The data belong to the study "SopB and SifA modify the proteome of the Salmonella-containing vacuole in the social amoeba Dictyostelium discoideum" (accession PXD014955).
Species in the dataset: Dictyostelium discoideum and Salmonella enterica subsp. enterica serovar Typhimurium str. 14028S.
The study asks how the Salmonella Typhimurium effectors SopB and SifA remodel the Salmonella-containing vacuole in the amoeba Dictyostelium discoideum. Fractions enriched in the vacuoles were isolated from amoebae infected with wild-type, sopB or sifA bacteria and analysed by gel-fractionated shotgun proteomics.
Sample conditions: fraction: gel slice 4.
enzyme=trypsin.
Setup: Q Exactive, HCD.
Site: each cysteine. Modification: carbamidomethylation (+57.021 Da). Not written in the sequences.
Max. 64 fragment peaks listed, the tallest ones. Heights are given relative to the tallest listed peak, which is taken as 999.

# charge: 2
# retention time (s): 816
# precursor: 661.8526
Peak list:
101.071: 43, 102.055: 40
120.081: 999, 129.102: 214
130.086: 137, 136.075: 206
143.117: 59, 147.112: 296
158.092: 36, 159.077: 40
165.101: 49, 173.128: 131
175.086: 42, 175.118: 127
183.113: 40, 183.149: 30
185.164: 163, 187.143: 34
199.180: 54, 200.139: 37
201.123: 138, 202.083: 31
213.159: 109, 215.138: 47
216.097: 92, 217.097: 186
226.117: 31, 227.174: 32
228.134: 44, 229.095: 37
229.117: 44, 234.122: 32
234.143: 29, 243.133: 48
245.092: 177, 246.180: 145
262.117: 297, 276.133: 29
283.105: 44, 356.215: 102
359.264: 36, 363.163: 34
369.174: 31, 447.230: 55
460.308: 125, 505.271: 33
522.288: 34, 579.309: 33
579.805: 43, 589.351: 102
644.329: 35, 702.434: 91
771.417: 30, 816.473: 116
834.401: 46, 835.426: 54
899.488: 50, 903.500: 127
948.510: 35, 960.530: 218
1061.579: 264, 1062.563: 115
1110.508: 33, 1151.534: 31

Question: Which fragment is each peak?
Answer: [(102.055, "imm(E)"), (120.081, "imm(F)"), (129.102, "y1-H2O"), (130.086, "y1-NH3"), (147.112, "y1"), (159.077, "int TG"), (185.164, "int LV-CO"), (187.143, "int TL-CO"), (200.139, "int NL-CO"), (202.083, "int SN"), (213.159, "int LV"), (215.138, "int TL"), (216.097, "int NT"), (228.134, "int NL"), (234.122, "a2"), (243.133, "int LE"), (245.092, "b2-NH3"), (246.180, "y2"), (262.117, "b2"), (359.264, "y3"), (363.163, "b3"), (460.308, "y4"), (522.288, "y10-H2O++"), (579.309, "y11-H2O++"), (579.805, "y11-NH3++"), (589.351, "y5"), (702.434, "y6"), (816.473, "y7"), (903.500, "y8"), (960.530, "y9"), (1061.579, "y10")]

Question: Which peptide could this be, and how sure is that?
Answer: FNTGSNLETLVK
Est. probability: 99%